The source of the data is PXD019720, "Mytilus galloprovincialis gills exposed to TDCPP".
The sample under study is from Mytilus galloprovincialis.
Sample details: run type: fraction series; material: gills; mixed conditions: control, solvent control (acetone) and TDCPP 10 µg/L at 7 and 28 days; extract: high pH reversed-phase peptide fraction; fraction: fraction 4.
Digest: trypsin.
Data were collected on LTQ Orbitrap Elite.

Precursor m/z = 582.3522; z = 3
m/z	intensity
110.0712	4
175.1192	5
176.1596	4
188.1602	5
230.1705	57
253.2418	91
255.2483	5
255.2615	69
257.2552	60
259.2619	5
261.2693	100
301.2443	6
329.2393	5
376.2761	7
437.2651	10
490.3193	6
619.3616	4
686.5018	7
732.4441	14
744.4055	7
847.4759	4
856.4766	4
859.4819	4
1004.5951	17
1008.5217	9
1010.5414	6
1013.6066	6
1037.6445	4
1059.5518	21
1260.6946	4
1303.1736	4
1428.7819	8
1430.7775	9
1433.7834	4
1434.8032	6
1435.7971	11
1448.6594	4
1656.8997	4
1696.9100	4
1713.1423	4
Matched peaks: 230.1705 -> whole tag; 301.2443 -> a1+; 329.2393 -> b1+; 376.2761 -> y1+; 490.3193 -> y2+; 619.3616 -> y3+; 686.5018 -> b2+; 732.4441 -> y4+; 847.4759 -> y5+; 1013.6066 -> b5+; 1059.5518 -> y7+
First choice: [TMT6plex]-VK[TMT6plex]PDDLENK[TMT6plex]
Probability correct: 90%
Modifications: a TMT 6/10/11-plex tag on the N-terminus, a TMT 6/10/11-plex tag on K2 and a TMT 6/10/11-plex tag on K9
Molecular formula: C69[13C]12H136N15[15N]3O23
Calculated monoisotopic mass: 1744.0339 Da
Mass error: +0.5 ppm
Explained intensity: 22%
Precursor neutral mass: 1744.035 Da
Residues whose order the peaks leave open: P3-D4